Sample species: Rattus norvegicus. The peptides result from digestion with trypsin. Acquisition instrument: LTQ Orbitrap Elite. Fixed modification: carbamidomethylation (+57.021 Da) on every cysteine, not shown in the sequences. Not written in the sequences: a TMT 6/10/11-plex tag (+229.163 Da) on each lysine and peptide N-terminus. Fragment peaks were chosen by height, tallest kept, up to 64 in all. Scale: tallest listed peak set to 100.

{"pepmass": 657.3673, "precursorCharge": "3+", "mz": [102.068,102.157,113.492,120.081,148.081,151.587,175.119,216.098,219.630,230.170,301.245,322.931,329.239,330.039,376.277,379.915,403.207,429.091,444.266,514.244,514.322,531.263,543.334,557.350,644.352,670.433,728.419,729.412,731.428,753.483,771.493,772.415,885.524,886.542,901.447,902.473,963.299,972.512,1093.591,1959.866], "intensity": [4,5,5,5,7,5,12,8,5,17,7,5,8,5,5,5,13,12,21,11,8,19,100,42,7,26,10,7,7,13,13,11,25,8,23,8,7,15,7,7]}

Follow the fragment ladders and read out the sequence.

Given a precursor m/z of 657.3673 and a charge of 3+, the neutral mass equals 1969.080 Da.

y ions in order from the C-terminus, measured from water plus a proton (19.018):
y1 175.119: +156.101 = R
y3 403.207: +228.088 = a gap consistent with M + P, or N + N
y4 531.263: +128.056 = Q
y5 644.352: +113.089 = L/I
y6 772.415: +128.063 = Q
y7 901.447: +129.032 = E
From the last y ion up to MH+: 1068.64 = a gap (residues unknown)

Beginning at a proton (1.007), read the b ions from the N-terminus:
b2 444.266: +443.259 = a gap consistent with D + V, after taking off the terminal +229.16
b3 557.350: +113.084 = L/I
b4 670.433: +113.083 = L/I
b6 885.524: +215.091 = a gap consistent with N + T, or Q + S

From b 885.524, y 901.447 and the neutral mass: 184.12 = a gap consistent with A + L/I

The steps fix {443.259}LL{215.091}{184.12}EQLQ{228.088}R, where a mass stands for residues that they leave open. Each L may be isoleucine.

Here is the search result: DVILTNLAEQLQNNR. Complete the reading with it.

Gap 443.259 -> [TMT6plex]-DV (443.258)
Gap 215.091 -> TN (215.091)
Gap 184.12 -> LA (184.121)
Gap 228.088 -> NN (228.086)
Total: 1969.080 Da calculated, 1969.080 Da from the precursor.

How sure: high, 98%
Interpreted peaks:
- y1, 175.119
- internal-TN, 216.098
- whole tag, 230.170
- y3, 403.207
- b2, 444.266
- y4, 531.263
- b3, 557.350
- y5, 644.352
- b4, 670.433
- y6, 772.415
- b6, 885.524
- y7, 901.447